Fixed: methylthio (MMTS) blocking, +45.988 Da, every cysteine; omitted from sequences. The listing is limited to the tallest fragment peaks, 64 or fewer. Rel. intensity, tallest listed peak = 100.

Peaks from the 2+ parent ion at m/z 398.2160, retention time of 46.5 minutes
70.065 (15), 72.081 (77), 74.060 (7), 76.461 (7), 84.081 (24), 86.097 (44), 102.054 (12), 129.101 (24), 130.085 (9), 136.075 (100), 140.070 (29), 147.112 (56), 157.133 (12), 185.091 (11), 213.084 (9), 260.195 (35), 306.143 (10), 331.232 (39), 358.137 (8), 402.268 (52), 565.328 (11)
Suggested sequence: ETYAALK (firm)
Modifications: none; Elemental formula: C36H58N8O12; Mass error: +0.0 ppm; Bonds covered: 5 of 6; Species: Saccharomyces cerevisiae; Measured neutral mass: 794.417 Da; Order not shown by the fragments: E1-T2
Interpreted peaks:
  74.060 immonium T
  84.081 immonium K-NH3
  86.097 immonium L/I
  102.054 a(1)
  129.101 y(1)-H2O
  130.085 y(1)-NH3
  136.075 immonium Y
  147.112 y(1)
  213.084 b(2)-H2O
  260.195 y(2)
  306.143 int YAA
  331.232 y(3)
  402.268 y(4)
  565.328 y(5)

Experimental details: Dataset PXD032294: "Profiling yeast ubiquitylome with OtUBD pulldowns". Source species: Saccharomyces cerevisiae. Experimental condition: material: whole cell lysate, affinity pulldown eluate; medium: YPD; time: mid-exponential phase. The peptides result from digestion with trypsin. The measurements were made on Q Exactive.